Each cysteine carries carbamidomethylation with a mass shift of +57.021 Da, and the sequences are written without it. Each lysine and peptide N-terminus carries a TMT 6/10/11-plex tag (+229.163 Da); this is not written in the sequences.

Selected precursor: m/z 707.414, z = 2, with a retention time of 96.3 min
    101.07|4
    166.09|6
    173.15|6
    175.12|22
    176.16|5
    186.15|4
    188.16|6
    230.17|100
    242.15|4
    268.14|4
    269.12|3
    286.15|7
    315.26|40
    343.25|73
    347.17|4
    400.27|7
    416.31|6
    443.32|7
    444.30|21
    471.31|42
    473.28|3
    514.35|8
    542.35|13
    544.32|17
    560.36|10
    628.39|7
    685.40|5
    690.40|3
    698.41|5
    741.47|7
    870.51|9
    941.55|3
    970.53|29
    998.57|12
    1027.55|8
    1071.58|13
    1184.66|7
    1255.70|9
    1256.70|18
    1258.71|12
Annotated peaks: 175.12 is y1, 473.28 is y4, 544.32 is y5, 970.53 is y9, 1071.58 is y10, 343.25 is b1, 444.30 is b2, 628.39 is b4, 741.47 is b5, 870.51 is b6, 941.55 is b7, 998.57 is b8, 286.15 is y2-NH3, 315.26 is a1, 416.31 is a2, 698.41 is precursor-H2O++, 242.15 is int. LQ, 101.07 is imm. Q, 230.17 is tag ion
Possible identities: {"LTPSLEAGLQR": "confident, 99%"}
Modified residues: only the fixed ones | Formula: C59[13C]4H109N16[15N]O19 | Share of listed intensity explained: 67% | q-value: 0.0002 | Species: Mus musculus | Precursor neutral mass: 1412.813 Da | Residues the ladder does not order: P3-S4, L9-Q10

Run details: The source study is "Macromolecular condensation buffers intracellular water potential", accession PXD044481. The sample derives from Mus musculus. Recorded for this sample: material: primary lung fibroblasts; tmt channels: control, hypoosmotic, hyperosmotic, low temperature, high temperature (duplicates) mixed in one run. Protease used: trypsin. Spectra were acquired by HCD fragmentation; the instrument was Q Exactive.